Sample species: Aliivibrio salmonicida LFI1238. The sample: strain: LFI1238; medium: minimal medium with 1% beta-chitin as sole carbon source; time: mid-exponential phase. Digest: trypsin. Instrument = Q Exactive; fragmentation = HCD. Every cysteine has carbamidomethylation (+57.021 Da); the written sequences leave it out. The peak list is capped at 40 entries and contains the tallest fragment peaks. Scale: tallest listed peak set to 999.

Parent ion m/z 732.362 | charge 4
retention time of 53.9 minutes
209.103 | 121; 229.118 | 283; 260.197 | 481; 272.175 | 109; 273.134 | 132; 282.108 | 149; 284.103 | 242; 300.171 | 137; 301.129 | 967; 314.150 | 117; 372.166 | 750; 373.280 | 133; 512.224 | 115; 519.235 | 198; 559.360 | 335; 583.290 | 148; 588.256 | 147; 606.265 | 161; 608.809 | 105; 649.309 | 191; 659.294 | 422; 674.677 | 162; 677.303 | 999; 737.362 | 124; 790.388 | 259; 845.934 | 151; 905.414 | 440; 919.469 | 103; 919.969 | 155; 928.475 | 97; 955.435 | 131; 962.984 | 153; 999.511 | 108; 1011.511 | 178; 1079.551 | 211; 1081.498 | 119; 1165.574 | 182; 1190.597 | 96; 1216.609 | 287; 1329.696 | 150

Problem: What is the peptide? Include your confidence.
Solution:
#1 YHAFSAIDPSFTM[+15.9949]ILHNQYDWIIK [99%]

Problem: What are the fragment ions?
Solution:
209.103  int. HA
229.118  int. ID
260.197  y2
272.175  int. WI-CO
273.134  a2
300.171  int. WI
301.129  b2
372.166  b3
373.280  y3
519.235  b4
559.360  y4
588.256  b5-H2O
606.265  b5
608.809  y9++
649.309  a6
659.294  b6-H2O
674.677  y16+++
677.303  b6
790.388  b7
845.934  y13++
905.414  b8
919.469  y14++
919.969  y14++ isotope
962.984  y15++
1011.511  y16++
1079.551  y8
1216.609  y9
1329.696  y10